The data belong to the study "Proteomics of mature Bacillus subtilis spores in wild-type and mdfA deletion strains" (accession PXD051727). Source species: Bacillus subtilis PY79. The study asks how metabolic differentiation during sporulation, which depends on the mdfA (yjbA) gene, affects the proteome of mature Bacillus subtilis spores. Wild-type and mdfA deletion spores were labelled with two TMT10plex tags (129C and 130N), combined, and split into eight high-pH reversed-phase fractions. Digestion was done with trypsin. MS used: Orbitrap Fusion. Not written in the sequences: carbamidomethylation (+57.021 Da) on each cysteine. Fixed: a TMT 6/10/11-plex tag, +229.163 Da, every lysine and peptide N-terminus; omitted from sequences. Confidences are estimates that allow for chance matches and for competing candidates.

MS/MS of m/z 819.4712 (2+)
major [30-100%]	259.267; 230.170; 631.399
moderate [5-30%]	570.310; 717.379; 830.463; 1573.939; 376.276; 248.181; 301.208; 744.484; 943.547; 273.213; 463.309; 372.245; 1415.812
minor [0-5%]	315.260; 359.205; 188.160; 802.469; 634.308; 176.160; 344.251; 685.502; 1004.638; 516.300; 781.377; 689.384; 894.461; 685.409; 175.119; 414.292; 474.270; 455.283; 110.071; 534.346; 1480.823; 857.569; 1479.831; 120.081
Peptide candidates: {"AAM(+15.99)DFILPASK": 0.99}
Mods: oxidation on M3
Chemical formula: C69[13C]8H126N14[15N]2O20S
Mass error: +0.9 ppm
Explained intensity: 54%
Cleavages seen: 9 of 10
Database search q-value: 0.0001
From protein: Coproporphyrinogen III oxidase (cgoX, P32397)
Precursor neutral mass: 1636.928 Da
Residues whose order the peaks leave open: M3-D4
Peak annotations: whole tag = 230.170 | y(4) = 631.399 | b(4)-64 = 570.310 | b(5)-64 = 717.379 | b(6)-64 = 830.463 | y(1) = 376.276 | b(1) = 301.208 | y(5) = 744.484 | b(7)-64 = 943.547 | a(1) = 273.213 | y(2) = 463.309 | b(2) = 372.245 | b(4) = 634.308 | a(2) = 344.251 | y(7) = 1004.638 | b(5) = 781.377 | b(6) = 894.461 | b(3)-64 = 455.283 | y(3) = 534.346 | y(6) = 857.569 | imm. F = 120.081